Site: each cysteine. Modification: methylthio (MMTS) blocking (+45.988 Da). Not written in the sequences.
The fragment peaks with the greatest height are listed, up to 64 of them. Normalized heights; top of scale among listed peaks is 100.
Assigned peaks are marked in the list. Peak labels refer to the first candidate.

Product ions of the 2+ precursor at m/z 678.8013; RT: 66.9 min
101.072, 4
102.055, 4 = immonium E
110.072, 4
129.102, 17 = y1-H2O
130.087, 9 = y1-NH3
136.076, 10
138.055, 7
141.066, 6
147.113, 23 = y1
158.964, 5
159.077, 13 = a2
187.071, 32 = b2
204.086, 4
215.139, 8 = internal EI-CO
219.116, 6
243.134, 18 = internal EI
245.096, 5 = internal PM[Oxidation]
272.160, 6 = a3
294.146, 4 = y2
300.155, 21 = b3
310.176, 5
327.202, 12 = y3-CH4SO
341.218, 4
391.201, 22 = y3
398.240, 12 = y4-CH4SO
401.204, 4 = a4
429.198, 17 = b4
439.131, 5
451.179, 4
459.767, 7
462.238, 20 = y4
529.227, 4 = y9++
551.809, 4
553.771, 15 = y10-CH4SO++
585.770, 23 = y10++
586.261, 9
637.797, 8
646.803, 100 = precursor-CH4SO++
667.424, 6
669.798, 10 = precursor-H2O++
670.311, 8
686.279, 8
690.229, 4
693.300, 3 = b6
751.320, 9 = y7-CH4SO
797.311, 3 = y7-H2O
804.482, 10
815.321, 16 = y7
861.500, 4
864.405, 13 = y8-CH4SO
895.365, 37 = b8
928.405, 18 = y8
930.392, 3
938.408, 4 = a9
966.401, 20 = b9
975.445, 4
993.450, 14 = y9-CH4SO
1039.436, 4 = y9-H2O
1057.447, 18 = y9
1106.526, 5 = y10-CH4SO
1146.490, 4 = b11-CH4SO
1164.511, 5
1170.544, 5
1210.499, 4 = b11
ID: GEIEIESDAPM[Oxidation]K and a sodium ion in place of a proton (+21.982 Da), position not fixed by the fragments, probability 0.90
From protein: PHD finger protein 3 (PHF3, Q92576)
Residues: 1057-1068
Taxon: Homo sapiens
Measured neutral mass: 1355.588 Da

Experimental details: The sample was sourced from Homo sapiens. The digesting enzyme was trypsin. Spectra from Q Exactive, fragmentation method HCD.